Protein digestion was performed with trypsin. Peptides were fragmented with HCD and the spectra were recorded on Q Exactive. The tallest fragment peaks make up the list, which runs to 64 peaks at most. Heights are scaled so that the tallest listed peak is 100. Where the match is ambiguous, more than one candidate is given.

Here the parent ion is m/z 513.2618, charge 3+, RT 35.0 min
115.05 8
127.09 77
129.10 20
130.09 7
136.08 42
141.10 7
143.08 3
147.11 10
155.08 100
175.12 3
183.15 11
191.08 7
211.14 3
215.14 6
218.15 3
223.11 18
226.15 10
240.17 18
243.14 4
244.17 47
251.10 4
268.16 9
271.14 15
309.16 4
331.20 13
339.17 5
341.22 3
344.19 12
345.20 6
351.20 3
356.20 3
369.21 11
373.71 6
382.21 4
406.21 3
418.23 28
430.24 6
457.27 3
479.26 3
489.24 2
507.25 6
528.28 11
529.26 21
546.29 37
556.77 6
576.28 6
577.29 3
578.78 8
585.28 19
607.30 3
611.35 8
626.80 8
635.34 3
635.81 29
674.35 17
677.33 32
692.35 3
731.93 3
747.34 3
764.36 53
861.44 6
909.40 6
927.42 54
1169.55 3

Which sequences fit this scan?
GPITK[+114.0429]YSMQSSPK (prob. 99%)

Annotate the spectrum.
127.09 → a2
129.10 → y1-H2O
130.09 → y1-NH3
136.08 → imm Y
147.11 → y1
155.08 → b2
183.15 → int PI-CO
211.14 → int PI
215.14 → int IT
223.11 → int YS-CO
226.15 → y2-H2O
240.17 → a3
244.17 → y2
251.10 → int YS
268.16 → b3
331.20 → y3
339.17 → y6^2
341.22 → a4
344.19 → int TK[+114.0429]
351.20 → b4-H2O
369.21 → b4
406.21 → int K[+114.0429]Y
418.23 → y4
457.27 → int ITK[+114.0429]
507.25 → precursor-H2O^3
528.28 → y5-H2O
529.26 → y5-NH3
546.29 → y5
576.28 → y9-H2O^2
585.28 → y9^2
611.35 → b5
626.80 → y10-H2O^2
635.81 → y10^2
677.33 → y6
692.35 → y11^2
764.36 → y7
861.44 → b7
909.40 → y8-H2O
927.42 → y8
1169.55 → y9

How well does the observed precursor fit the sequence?
The m/z calculates to 513.2608, so the error is +1.9 ppm.

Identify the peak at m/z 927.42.
The annotation at m/z 927.42 is y8, which stands for the last 8 residues (YSMQSSPK), charge 1+.